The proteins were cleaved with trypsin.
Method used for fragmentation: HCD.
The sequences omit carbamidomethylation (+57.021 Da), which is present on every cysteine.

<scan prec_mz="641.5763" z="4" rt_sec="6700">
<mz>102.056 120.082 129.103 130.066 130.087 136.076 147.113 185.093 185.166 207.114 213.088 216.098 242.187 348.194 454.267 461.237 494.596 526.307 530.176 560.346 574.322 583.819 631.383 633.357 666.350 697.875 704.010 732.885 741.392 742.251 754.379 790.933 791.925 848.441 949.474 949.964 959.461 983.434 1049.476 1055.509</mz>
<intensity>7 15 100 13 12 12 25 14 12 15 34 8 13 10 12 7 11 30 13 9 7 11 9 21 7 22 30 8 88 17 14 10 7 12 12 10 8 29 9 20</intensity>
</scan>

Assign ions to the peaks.
147.113 y1, 461.237 y4, 574.322 y5, 526.307 y9++, 583.819 y10++, 633.357 y11++, 697.875 y12++, 741.392 y13++, 494.596 y13+++, 790.933 y14++, 848.441 y15++, 949.474 y17++, 1055.509 y19++, 704.010 y19+++, 242.187 b2, 454.267 b4, 666.350 b6, 983.434 b9, 129.103 y1-H2O, 130.087 y1-NH3, 732.885 y13-NH3++, 185.093 internal PD-CO, 213.088 internal PD, 530.176 internal PDSDD, 102.056 E immonium

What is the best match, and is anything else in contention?
KIPDPDSDDVSEVDARHIIENAK
How sure: 0.99

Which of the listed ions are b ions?
b2, b4, b6 and b9.

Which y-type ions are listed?
y1, y4, y5, y9, y10, y11, y12, y13, y14, y15, y17 and y19.